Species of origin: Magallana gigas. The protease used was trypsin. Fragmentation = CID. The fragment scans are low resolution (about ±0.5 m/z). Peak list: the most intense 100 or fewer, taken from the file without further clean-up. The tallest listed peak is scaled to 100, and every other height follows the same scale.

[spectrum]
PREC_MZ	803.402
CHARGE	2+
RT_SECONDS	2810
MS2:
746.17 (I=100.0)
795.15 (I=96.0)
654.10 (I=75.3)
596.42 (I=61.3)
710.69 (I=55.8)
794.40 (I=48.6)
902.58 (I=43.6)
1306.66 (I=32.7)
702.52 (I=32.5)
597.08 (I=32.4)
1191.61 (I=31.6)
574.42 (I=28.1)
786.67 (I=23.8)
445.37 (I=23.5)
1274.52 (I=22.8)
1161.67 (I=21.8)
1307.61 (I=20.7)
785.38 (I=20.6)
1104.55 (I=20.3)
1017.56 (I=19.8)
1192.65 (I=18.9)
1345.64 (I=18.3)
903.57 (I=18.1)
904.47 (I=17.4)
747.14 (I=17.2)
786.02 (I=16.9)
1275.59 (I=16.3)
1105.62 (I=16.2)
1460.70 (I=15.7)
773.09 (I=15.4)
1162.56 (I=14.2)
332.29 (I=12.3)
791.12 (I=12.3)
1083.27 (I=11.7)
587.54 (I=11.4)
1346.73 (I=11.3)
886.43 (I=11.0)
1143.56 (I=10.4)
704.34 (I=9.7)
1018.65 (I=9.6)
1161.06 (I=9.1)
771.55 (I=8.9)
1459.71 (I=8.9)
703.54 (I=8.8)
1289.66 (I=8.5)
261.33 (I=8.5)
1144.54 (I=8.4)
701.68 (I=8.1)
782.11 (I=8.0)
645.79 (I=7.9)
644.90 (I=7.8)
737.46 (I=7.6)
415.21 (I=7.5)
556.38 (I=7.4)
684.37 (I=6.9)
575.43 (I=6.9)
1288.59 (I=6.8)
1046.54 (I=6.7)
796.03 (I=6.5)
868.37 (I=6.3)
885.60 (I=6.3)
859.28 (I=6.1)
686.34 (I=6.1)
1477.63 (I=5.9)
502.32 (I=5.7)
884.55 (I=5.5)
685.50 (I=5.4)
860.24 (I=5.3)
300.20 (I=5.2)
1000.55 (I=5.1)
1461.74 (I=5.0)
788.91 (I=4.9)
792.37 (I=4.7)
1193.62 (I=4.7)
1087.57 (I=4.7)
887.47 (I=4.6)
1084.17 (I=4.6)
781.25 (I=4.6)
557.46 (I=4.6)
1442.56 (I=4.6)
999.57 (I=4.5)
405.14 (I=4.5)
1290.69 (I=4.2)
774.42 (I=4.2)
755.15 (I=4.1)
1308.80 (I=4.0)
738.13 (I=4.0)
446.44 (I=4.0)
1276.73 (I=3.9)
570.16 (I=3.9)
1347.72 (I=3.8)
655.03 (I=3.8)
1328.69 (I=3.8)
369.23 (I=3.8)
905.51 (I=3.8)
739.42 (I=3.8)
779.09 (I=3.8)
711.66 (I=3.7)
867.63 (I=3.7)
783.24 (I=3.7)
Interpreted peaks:
y2 +NK 261.33
y3 +A 332.29
y4 +L 445.37
y5 +E 574.42
y6 +K 702.52
y8 +SL 902.58
y9 +D 1017.56
y10 +S 1104.55
y11 +S 1191.61
y11 2+ 596.42
y12 +D 1306.66
y12 2+ 654.10
y13 2+ +I 710.69
y14 2+ +A 746.17
b3 +DAI 300.20
b4 +D 415.21
b5 +S 502.32
b7 +SD 704.34
b8 +S 791.12
b11 +LKE 1161.67
b12 +L 1274.52
b13 +A 1345.64
b14 +N 1459.71
y5-H2O 556.38
y6-H2O 684.37
y8-H2O 884.55
y8-NH3 885.60
y9-H2O 999.57
y9-NH3 1000.55
y10-NH3 1087.57
y11-H2O 2+ 587.54
y12-H2O 1288.59
y12-NH3 1289.66
b7-H2O 686.34
b9-H2O 886.43
b11-H2O 1143.56
b13-NH3 1328.69
b14-NH3 1442.56
parent-H2O 2+ 794.40
y4 13C 446.44
y5 13C 575.43
y6 13C 703.54
b9-H2O 13C 887.47
y8 13C 903.57
y9 13C 1018.65
y10 13C 1105.62
b11 13C 1162.56
y11 13C 1192.65
b12 13C 1275.59
y12-NH3 13C 1290.69
y12 13C 1307.61
b13 13C 1346.73
Possible sequences: {"DAIDSSDSLKELANK": 0.99}
Mods: none; Theoretical neutral mass: 1604.7893 Da; Bond coverage: 14 of 14; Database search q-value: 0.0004; Neutral mass: 1604.789 Da; Order taken from the database: none